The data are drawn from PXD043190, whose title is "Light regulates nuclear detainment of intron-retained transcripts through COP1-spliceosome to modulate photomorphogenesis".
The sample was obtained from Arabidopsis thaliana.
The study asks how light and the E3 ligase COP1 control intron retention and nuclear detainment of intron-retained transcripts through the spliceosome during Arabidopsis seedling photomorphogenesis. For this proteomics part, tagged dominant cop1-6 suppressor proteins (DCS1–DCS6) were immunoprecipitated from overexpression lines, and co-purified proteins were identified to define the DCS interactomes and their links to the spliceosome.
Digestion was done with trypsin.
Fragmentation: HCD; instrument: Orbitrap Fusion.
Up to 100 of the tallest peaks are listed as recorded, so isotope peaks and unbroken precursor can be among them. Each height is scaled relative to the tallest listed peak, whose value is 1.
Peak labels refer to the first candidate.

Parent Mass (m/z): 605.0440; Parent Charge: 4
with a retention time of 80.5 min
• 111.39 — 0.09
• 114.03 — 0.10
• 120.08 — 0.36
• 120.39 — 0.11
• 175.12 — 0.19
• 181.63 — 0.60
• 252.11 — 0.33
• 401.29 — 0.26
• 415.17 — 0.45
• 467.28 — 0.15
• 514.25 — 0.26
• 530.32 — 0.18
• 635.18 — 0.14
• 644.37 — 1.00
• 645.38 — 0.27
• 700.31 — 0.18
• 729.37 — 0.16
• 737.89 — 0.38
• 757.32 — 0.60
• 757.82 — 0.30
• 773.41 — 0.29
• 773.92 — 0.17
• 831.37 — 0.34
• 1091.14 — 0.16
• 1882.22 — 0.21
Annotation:
120.08  imm F
175.12  y1
252.11  b2
401.29  y3
415.17  b3
514.25  b4
530.32  y4
644.37  y5
645.38  y5 13C
700.31  b6
729.37  y12-NH3²⁺
737.89  y12²⁺
757.32  b7
773.41  y13²⁺
Candidate sequences:
- NHYVEGGDAGNRENFINELIR (prob. 99%)
Mods: none
Theoretical neutral mass: 2416.1520 Da
Error: -2.1 ppm
Bond coverage: 11 of 20
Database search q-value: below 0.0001
From protein: Large ribosomal subunit protein uL30y (RPL7B, P60040)
Protein positions: 219-239
Organism: Arabidopsis thaliana
Residues the ladder does not order: N1-H2, E5-G6, G10-I16